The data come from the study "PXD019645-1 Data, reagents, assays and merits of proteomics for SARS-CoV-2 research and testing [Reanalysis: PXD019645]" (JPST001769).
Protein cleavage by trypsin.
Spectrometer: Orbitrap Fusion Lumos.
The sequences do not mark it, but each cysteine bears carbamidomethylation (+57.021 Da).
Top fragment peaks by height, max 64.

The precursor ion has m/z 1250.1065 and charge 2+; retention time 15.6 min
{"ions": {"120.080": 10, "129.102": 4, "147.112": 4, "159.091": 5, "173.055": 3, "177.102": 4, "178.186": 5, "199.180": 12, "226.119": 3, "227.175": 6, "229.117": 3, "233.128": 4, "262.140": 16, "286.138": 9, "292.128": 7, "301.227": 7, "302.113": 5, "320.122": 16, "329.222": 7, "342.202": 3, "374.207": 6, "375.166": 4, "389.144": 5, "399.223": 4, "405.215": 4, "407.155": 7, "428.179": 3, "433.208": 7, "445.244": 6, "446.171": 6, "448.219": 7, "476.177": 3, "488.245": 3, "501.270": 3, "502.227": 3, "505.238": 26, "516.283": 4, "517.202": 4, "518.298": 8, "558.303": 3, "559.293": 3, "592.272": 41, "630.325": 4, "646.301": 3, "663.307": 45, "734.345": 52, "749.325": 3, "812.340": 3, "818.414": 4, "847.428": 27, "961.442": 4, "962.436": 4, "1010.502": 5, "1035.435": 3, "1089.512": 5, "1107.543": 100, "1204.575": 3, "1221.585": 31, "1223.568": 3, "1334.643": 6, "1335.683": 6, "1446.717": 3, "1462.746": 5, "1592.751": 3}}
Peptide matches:
1. LLDGFSSSTEQLNPYLAASGWDK [99%]
Modified residues: none; Chemical formula: C112H167N27O38; Monoisotopic mass: 2498.1965 Da; Precursor mass error: +0.8 ppm; Explained intensity: 78%; Cleavages seen: 15 of 22; Precursor neutral mass: 2498.198 Da
Interpreted peaks:
| m/z | ion |
|---|---|
| 1107.543 | y_10 |
| 734.345 | y_7 |
| 663.307 | y_6 |
| 592.272 | y_5 |
| 1221.585 | y_11 |
| 847.428 | y_8 |
| 505.238 | y_4 |
| 320.122 | int(DGF) |
| 262.140 | y_2 |
| 199.180 | a_2 |
| 120.080 | imm(F) |
| 286.138 | int(LDG) |
| 407.155 | int(DGFS) |
| 448.219 | y_3 |
| 292.128 | int(GFS) |
| 433.208 | int(LDGF) |
| 227.175 | b_2 |
| 445.244 | int(PYLA) |
| 374.207 | int(PYL) |
| 159.091 | imm(W) |
| 1010.502 | y_9 |
| 1462.746 | y_13 |
| 302.113 | int(WD) |
| 399.223 | b_4 |
| 147.112 | y_1 |
| 375.166 | int(NPY) |
| 129.102 | y_1-H2O |
| 516.283 | int(PYLAA) |
| 342.202 | b_3 |
| 1204.575 | y_11-NH3 |
| 173.055 | int(DG) |
| 229.117 | int(LD) |